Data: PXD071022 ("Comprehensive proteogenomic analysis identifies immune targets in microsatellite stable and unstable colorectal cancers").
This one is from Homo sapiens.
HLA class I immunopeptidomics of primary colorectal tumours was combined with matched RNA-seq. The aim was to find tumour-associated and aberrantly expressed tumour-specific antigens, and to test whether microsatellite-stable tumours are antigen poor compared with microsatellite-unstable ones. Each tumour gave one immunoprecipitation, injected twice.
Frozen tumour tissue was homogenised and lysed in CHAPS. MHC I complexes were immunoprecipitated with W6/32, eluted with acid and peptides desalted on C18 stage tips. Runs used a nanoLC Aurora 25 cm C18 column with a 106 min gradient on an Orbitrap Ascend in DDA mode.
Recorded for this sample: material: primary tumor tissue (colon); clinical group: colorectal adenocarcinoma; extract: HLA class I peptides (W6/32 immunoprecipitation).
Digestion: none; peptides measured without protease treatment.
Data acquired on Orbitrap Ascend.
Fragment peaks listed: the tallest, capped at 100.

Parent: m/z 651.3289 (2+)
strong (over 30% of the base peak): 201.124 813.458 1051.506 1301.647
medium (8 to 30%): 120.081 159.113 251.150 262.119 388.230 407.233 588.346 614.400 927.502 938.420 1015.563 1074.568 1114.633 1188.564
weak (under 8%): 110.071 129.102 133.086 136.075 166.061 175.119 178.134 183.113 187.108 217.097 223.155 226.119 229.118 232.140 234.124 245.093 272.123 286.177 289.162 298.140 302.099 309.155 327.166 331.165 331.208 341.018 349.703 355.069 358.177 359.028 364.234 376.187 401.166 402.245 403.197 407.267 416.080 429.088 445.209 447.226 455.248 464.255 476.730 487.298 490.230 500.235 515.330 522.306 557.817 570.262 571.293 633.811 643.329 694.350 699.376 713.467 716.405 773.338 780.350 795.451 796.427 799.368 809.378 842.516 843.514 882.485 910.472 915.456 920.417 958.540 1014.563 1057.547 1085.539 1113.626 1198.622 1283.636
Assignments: immonium H at 110.071, immonium F at 120.081, a2 at 223.155, b2 at 251.150, int. EDG at 302.099, b3 at 364.234, y4 at 522.306, y6 at 694.350, b7 at 780.350, y7 at 809.378, y8-H2O at 920.417, y8 at 938.420, y9 at 1051.506, y10 at 1188.564, parent at 1301.647
Best candidate: LHIEDGDSIRF
Probability correct: 0.99
Could also be: nothing close
PTMs: none; Formula: C57H88N16O19; Calculated monoisotopic mass: 1300.6412 Da; Precursor error: +1.6 ppm; Explained intensity: 30%; Bond coverage: 6 of 10; Protein: Persulfide dioxygenase ETHE1, mitochondrial (ETHE1, O95571); Neutral mass: 1300.643 Da
Likely also present: DIFNPQTVGVGR (2+), giving y1 at 175.119, b2 at 229.118, y2 at 232.140, y3 at 331.208, b3 at 376.187, y4 at 388.230, y5 at 487.298, b4 at 490.230, y6 at 588.346, y7 at 716.405, y8 at 813.458, b8 at 915.456, y9 at 927.502, y10 at 1074.568